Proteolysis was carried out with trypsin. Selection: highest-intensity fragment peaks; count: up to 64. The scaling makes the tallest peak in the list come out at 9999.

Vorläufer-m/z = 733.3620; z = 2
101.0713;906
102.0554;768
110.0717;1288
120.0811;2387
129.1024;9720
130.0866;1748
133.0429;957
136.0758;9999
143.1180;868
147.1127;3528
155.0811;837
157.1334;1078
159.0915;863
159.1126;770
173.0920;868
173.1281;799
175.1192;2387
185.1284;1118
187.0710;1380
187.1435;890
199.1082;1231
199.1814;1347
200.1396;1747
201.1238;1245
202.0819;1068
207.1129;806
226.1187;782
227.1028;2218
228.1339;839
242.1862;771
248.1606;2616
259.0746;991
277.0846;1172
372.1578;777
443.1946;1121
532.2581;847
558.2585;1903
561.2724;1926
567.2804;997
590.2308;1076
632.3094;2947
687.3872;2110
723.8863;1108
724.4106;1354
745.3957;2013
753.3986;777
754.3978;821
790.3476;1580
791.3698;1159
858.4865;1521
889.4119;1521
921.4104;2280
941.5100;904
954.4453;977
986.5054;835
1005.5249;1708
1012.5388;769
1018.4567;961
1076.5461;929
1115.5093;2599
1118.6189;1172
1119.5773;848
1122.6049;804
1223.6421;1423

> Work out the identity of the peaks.
175.12 = y1 | 561.27 = y6 | 632.31 = y7 | 745.40 = y8 | 858.49 = y9 | 1005.52 = y10 | 1076.55 = y11 | 277.08 = b2 | 941.51 = y10-64 | 259.07 = b2-18 | 372.16 = b3-18 | 443.19 = b4-18 | 590.23 = b5-18 | 102.06 = a1 | 101.07 = imm(Q)

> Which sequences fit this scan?
EM(ox)IAM(ox)LLAGGQGSR
Posterior probability: 99%
Further peaks fit a co-eluting peptide: EGYPEVGMYYEK [z=2] - 147.11 = y1 | 187.07 = b2 | 790.35 = y6 | 889.41 = y7 | 1018.46 = y8 | 1115.51 = y9